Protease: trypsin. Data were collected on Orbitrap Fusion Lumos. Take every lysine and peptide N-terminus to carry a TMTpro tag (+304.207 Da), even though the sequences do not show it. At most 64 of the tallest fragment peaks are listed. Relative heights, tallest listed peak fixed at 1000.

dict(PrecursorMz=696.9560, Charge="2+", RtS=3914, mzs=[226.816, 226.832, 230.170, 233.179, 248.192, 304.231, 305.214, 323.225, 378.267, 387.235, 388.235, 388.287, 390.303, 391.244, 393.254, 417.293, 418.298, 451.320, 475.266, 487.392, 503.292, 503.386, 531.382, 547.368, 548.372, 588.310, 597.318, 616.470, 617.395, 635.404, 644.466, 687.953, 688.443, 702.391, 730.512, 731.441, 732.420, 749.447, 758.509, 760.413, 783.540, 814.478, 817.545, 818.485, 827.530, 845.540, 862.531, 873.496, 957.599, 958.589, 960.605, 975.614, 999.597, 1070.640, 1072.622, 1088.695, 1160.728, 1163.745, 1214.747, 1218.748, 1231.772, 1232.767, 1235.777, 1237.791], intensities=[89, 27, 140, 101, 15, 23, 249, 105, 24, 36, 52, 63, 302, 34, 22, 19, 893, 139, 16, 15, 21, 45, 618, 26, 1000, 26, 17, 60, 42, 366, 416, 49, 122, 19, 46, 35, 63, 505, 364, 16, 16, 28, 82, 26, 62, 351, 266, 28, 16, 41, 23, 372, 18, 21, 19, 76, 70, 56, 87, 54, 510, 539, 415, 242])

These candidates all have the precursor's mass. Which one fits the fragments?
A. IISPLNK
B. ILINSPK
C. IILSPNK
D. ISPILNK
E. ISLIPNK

Answer: B

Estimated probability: 99%
Peak identities:
- 451.32: y1
- 548.37: y2
- 635.40: y3
- 749.45: y4
- 862.53: y5
- 975.61: y6
- 418.30: b1
- 531.38: b2
- 644.47: b3
- 758.51: b4
- 845.54: b5
- 617.40: y3-18
- 731.44: y4-18
- 732.42: y4-17
- 957.60: y6-18
- 958.59: y6-17
- 827.53: b5-18
- 390.30: a1
- 503.39: a2
- 616.47: a3
- 730.51: a4
- 817.55: a5
- 687.95: precursor-18^2
- 688.44: precursor-17^2
- 305.21: tag ion